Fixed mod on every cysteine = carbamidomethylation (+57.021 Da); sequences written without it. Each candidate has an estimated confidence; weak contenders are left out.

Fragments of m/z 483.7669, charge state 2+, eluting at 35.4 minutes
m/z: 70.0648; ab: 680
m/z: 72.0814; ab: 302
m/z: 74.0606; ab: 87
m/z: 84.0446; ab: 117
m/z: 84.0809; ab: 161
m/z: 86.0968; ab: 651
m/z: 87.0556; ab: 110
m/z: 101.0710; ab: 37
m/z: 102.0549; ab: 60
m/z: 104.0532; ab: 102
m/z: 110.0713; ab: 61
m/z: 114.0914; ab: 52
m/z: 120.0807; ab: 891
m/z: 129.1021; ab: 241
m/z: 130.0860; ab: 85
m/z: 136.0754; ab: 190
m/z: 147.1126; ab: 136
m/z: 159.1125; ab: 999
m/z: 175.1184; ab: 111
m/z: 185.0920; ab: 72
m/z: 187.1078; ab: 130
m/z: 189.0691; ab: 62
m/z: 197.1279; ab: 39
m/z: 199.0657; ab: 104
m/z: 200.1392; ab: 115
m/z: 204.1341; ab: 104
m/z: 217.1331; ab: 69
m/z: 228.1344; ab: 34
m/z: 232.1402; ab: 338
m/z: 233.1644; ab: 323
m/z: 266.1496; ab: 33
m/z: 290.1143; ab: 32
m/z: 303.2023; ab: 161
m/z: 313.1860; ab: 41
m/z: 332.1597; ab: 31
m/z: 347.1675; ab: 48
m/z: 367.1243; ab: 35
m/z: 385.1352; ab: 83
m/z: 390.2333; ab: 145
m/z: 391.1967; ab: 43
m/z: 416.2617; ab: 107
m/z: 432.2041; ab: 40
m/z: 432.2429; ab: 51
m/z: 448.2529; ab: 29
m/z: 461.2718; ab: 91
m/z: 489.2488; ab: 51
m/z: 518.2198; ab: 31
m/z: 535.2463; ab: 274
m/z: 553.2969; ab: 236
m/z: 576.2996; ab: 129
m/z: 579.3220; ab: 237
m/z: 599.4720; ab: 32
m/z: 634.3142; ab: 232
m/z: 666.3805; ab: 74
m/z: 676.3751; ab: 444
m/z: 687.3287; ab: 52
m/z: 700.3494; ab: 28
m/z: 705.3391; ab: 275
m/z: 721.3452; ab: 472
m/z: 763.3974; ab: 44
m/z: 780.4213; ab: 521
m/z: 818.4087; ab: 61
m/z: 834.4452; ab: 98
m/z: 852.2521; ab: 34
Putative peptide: SVNLYSGVK
Chance of being right: 0.99
Modifications: none | Chemical formula: C43H71N11O14 | Theoretical neutral mass: 965.5182 Da | Intensity explained: 44% | Protein match: Basigin (A0A5K4F2R6) | Position in protein: 260-268 | Species: Schistosoma mansoni | Measured neutral mass: 965.519 Da | Residues whose order the peaks leave open: S1-V2
Peaks accounted for:
m/z 159.1125: a2
m/z 86.0968: L/I immonium
m/z 780.4213: y7
m/z 721.3452: b7
m/z 72.0814: V immonium
m/z 129.1021: y1-H2O
m/z 553.2969: y5
m/z 136.0754: Y immonium
m/z 84.0809: K-NH3 immonium
m/z 303.2023: y3
m/z 390.2333: y4
m/z 147.1126: y1
m/z 187.1078: b2
m/z 87.0556: N immonium
m/z 130.0860: y1-NH3
m/z 666.3805: y6
m/z 763.3974: y7-NH3
m/z 391.1967: internal NLY

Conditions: Source species: Schistosoma mansoni. Sample details: material: esophageal fragment of adult worm; time: adult, 45 days after mouse infection. Peptides were produced with trypsin as the protease. Tandem mass spectra were obtained on Q Exactive HF.